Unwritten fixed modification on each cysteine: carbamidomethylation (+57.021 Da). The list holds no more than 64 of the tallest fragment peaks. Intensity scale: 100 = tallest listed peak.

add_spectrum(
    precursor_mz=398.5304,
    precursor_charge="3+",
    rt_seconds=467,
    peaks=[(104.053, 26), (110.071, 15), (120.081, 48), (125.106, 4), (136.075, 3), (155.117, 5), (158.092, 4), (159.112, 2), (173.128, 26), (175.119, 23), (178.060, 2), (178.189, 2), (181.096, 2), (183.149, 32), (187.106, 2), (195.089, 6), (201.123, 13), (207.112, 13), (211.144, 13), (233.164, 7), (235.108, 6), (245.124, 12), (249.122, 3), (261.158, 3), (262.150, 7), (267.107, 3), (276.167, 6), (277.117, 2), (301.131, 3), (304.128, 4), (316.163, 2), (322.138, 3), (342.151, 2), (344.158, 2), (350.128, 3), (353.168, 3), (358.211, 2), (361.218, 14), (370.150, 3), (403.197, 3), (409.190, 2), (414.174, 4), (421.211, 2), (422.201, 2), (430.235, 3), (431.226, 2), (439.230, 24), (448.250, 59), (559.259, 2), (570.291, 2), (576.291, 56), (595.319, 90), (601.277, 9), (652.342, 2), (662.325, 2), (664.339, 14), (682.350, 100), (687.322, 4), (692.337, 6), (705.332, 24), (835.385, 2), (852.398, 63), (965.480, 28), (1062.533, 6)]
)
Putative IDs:
- MPLFEHYTR, probability 99%
Mods: none; Precursor error: -0.5 ppm; Cleavages seen: 8 of 8
Matched peaks: {"y1": 175.12, "y2": 276.17, "y3": 439.23, "y4": 576.29, "y5": 705.33, "y5²⁺": 353.17, "y6": 852.40, "y7": 965.48, "y8": 1062.53, "y1-NH3": 158.09, "y3-NH3": 422.20, "y4-NH3": 559.26, "y5-H2O": 687.32, "PL-CO internal": 183.15, "PL internal": 211.14, "LF-CO internal": 233.16, "FE-CO internal": 249.12, "LF internal": 261.16, "EH internal": 267.11, "FE internal": 277.12, "HY internal": 301.13, "PLF internal": 358.21, "FEH internal": 414.17, "immonium M": 104.05, "immonium H": 110.07, "immonium F": 120.08, "immonium Y": 136.08}

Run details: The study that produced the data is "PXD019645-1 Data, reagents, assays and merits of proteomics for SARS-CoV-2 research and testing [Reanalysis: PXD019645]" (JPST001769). The sample was digested using trypsin. The experiment used Orbitrap Fusion Lumos as its mass spectrometer.